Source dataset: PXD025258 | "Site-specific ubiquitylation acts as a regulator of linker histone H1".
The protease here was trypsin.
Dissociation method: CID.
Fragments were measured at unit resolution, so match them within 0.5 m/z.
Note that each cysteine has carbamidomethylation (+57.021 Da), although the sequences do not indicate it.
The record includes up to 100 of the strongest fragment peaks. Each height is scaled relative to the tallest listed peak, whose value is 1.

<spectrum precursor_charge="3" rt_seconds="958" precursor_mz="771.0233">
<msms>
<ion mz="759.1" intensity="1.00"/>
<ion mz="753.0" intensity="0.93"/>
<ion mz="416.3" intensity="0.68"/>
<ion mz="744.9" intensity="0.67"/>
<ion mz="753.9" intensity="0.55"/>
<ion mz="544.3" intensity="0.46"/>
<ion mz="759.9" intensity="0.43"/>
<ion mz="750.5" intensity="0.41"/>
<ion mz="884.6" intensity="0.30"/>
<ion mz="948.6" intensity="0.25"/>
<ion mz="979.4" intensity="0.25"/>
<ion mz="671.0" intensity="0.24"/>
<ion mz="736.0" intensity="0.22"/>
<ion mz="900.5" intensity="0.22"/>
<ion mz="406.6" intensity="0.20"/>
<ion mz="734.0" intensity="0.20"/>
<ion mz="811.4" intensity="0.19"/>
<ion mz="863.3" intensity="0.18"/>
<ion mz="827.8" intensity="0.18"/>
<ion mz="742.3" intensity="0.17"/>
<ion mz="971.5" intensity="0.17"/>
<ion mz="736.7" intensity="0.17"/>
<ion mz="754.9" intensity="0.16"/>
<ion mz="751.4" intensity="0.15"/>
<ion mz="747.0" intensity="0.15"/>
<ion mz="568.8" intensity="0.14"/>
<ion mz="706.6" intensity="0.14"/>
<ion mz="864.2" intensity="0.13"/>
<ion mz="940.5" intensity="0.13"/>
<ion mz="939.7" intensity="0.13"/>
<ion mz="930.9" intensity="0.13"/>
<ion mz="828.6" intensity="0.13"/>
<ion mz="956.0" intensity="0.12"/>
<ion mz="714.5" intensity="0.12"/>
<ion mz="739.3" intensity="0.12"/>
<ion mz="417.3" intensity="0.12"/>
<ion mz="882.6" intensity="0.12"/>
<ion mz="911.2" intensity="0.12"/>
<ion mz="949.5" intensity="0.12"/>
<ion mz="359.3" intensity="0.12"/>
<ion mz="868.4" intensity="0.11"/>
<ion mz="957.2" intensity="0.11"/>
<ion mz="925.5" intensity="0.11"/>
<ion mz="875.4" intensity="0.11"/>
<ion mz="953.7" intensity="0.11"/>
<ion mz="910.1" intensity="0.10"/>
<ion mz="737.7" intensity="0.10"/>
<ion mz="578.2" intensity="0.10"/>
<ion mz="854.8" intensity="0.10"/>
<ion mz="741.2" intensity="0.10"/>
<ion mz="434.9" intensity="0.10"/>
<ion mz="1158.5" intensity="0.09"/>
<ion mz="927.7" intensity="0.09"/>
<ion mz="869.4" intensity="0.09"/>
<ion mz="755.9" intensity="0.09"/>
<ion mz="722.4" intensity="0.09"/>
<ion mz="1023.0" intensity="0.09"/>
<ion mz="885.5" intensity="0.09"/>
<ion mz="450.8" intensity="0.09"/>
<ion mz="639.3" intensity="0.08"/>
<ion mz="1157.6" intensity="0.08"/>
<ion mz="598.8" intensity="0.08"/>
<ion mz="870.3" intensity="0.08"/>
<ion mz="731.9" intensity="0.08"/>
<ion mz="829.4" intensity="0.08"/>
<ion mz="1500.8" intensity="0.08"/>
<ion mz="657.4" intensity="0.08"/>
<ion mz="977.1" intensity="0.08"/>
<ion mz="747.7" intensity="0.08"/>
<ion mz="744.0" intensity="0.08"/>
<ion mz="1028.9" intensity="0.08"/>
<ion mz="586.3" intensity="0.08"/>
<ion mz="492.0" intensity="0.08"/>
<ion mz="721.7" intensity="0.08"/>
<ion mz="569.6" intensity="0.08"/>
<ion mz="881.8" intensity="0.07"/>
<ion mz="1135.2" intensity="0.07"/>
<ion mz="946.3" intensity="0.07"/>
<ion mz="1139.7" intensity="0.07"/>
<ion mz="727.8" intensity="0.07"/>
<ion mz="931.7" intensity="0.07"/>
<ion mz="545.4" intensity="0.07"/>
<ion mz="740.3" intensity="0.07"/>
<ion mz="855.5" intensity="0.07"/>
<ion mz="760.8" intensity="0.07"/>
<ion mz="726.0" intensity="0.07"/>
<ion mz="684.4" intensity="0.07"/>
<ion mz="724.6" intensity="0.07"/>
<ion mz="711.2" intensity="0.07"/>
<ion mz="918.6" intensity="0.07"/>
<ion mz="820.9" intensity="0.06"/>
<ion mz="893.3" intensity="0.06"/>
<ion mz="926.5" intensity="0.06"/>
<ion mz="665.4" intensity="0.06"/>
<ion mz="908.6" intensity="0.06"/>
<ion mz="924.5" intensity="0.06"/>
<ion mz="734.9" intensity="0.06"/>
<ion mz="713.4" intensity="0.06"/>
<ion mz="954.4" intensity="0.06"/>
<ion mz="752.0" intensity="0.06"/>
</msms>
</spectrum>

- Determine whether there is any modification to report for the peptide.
  No.

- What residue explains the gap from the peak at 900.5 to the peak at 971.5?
  It works out to 71.0, which fits alanine (A) (residue mass 71.0).

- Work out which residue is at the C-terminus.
  Arginine, symbol R.

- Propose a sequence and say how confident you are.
  EQEAQATAAAGEGDNGPGLQGPSR, 0.99

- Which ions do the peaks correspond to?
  [(359.3, "y3+"), (416.3, "y4+"), (544.3, "y5+"), (657.4, "y6+"), (714.5, "y7+"), (811.4, "y8+"), (868.4, "y9+"), (434.9, "y9++"), (492.0, "y10++"), (671.0, "y14++"), (706.6, "y15++"), (927.7, "y20++"), (586.3, "b5+"), (900.5, "b9+"), (971.5, "b10+"), (1157.6, "b12+"), (665.4, "b14++"), (722.4, "b15++"), (1500.8, "b16+"), (750.5, "b16++"), (884.6, "b19++"), (948.6, "b20++"), (977.1, "b21++"), (918.6, "y20-H2O++"), (598.8, "b13-H2O++"), (713.4, "b15-H2O++"), (875.4, "b19-H2O++"), (939.7, "b20-H2O++"), (639.3, "b6-H2O+ or y6-H2O+"), (827.8, "b18++ or y18++"), (417.3, "y4+ 13C"), (545.4, "y5+ 13C")]

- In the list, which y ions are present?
  y3, y4, y5, y6, y7, y8, y9, y10, y14, y15 and y20.

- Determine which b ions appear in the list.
  b5, b9, b10, b12, b14, b15, b16, b19, b20 and b21.

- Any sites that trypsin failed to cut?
  It has none.